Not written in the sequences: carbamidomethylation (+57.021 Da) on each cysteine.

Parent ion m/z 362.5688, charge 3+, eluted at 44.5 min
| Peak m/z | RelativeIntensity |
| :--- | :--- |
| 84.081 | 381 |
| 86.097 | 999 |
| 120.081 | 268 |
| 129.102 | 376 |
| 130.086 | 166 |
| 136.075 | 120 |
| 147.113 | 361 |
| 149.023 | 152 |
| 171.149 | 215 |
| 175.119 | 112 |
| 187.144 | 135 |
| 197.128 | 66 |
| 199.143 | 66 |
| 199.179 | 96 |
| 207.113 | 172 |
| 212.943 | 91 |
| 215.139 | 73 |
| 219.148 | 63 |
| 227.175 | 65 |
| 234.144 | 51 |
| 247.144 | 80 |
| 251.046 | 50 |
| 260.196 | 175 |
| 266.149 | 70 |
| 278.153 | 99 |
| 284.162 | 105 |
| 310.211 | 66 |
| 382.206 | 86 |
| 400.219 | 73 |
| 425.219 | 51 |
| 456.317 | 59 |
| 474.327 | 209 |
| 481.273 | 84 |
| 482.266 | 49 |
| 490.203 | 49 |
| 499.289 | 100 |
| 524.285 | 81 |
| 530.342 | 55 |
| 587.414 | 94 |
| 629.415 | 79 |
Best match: KSPSVLLTLK
Reliability: 99%
Modified residues: none
Share of listed intensity explained: 66%
Bonds covered: 5 of 9
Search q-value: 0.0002
Protein: Xaa-Pro dipeptidase (DPMN_175637, A0A9D4IG83)
Position in protein: 140-149
Protein's organism: Dreissena polymorpha
Stretches of unproven order: K1-S4, L7-T8
Peak assignments:
mz,ion
84.081,imm K-17
86.097,imm L/I
129.102,y1-18
130.086,y1-17
147.113,y1
187.144,int LT-28
197.128,int LT-18
199.179,int LL-28
215.139,int LT
227.175,int LL
260.196,y2
266.149,int PSV-18
284.162,int PSV
382.206,b4-18
400.219,b4
456.317,y4-18
474.327,y4
481.273,b5-18
499.289,b5
587.414,y5

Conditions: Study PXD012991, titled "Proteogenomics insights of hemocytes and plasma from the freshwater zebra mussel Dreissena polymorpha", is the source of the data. The sample was sourced from Dreissena polymorpha. Peptides were produced with trypsin as the protease. The data come from Q Exactive.